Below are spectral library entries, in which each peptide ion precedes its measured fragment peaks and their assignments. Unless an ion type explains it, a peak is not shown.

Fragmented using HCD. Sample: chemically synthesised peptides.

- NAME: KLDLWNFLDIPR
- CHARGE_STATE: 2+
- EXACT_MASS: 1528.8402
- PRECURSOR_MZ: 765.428
mz | height | label
---: | ---: | ---:
159.09 | 8 | imm. W
175.12 | 14 | y1
201.12 | 2 | int LD-CO
214.19 | 7 | a2
224.18 | 8 | b2-H2O
225.16 | 4 | b2-NH3
229.12 | 4 | int LD
242.19 | 13 | b2
255.15 | 15 | y2-NH3
272.17 | 50 | y2
301.13 | 3 | int WN
329.22 | 4 | a3
339.20 | 12 | b3-H2O
340.19 | 9 | b3-NH3
342.20 | 4 | int LDL
357.21 | 28 | b3
385.26 | 100 | y3
415.20 | 4 | int DLW
442.30 | 23 | a4
452.29 | 4 | b4-H2O
453.27 | 4 | b4-NH3
470.30 | 16 | b4
490.23 | 4 | int NFLD
500.28 | 20 | y4
528.28 | 2 | int LDLW
613.37 | 23 | y5
628.38 | 15 | a5
638.36 | 4 | b5-H2O
656.38 | 14 | b5
753.39 | 6 | b6-NH3
756.42 | 7 | precursor-H2O²⁺
756.92 | 22 | precursor-NH3²⁺
760.44 | 34 | y6
770.42 | 6 | b6
857.46 | 6 | y7-NH3
874.48 | 75 | y7
889.49 | 2 | a7
900.46 | 2 | b7-NH3
917.49 | 5 | b7
1030.58 | 4 | b8
1043.53 | 2 | y8-NH3
1060.56 | 81 | y8
1128.58 | 3 | b9-NH3
1145.60 | 22 | b9
1173.64 | 37 | y9
1258.68 | 5 | b10
1271.65 | 4 | y10-NH3
1288.67 | 69 | y10
1401.75 | 32 | y11
Confidence: 99%